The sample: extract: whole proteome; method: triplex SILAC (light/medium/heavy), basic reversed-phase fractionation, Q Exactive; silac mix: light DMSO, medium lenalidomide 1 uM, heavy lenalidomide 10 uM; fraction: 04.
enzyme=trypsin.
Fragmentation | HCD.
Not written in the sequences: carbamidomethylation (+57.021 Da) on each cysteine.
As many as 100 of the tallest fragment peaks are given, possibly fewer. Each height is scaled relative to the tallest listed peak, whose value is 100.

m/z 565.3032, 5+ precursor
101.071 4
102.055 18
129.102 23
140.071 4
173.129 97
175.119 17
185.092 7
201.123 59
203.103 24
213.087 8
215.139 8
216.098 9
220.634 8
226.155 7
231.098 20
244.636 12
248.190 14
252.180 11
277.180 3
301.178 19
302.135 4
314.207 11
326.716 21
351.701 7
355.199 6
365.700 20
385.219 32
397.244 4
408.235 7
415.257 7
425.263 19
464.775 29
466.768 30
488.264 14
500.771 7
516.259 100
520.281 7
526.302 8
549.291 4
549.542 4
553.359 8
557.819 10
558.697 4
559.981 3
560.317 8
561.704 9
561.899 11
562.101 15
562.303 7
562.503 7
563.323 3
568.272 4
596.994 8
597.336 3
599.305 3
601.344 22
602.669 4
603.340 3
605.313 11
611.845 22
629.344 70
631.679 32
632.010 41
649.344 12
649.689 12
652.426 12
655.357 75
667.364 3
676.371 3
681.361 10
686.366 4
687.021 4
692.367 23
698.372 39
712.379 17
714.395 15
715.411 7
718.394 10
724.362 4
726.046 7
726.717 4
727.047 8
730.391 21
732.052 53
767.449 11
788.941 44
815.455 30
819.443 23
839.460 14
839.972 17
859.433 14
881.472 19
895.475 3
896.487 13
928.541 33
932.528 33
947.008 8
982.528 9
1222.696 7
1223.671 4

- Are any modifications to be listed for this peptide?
  No.

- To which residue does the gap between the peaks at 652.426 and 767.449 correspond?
  The gap is 115.023, which matches aspartate (D), residue mass 115.027.

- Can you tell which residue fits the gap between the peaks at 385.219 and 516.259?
  The observed gap, 131.040, agrees with the residue mass of methionine (M), 131.040.

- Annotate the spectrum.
  101.071 = immonium Q; 102.055 = immonium E; 175.119 = y1; 203.103 = int(TE-CO); 213.087 = int(TE-H2O); 215.139 = int(IT); 216.098 = int(SQ); 226.155 = int(PK); 231.098 = int(TE); 252.180 = b2-H2O; 277.180 = y4^2; 302.135 = int(TEA); 326.716 = y5^2; 355.199 = int(PKE); 365.700 = b6^2; 385.219 = b3; 408.235 = y10^3; 425.263 = y3; 488.264 = a4; 516.259 = b4; 526.302 = y13^3; 553.359 = y4; 559.981 = y14^3; 561.704 = p-H2O^5; 561.899 = p-NH3^5; 562.101 = p-NH3^5 isotope; 562.303 = p-NH3^5 2nd isotope; 562.503 = p-NH3^5 3rd isotope; 563.323 = y9^2; 602.669 = y15^3; 603.340 = y10-NH3^2; 611.845 = y10^2; 629.344 = b5; 631.679 = y16^3; 632.010 = y16^3 isotope; 652.426 = y5; 655.357 = y17^3; 667.364 = y11-H2O^2; 676.371 = y11^2; 698.372 = y18^3; 712.379 = b6-H2O; 724.362 = b19^3; 730.391 = b6; 732.052 = y19^3; 767.449 = y6; 788.941 = y13^2; 839.460 = y14^2; 859.433 = b7; 896.487 = y7; 947.008 = y16^2; 982.528 = y17^2; 1222.696 = y10

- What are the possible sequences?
  IRDMITEASQTPKEPTKEDVKLHR
Conf.: confident

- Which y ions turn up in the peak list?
  y1, y3, y4, y5, y6, y7, y9, y10, y11, y13, y14, y15, y16, y17, y18 and y19.

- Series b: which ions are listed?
  b3, b4, b5, b6, b7 and b19.

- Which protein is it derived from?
  Large ribosomal subunit protein mL62 (MRPL58, Q14197), residues 154 to 177.

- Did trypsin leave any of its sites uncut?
  The peptide has 4, after R2, K13, K17 and K21.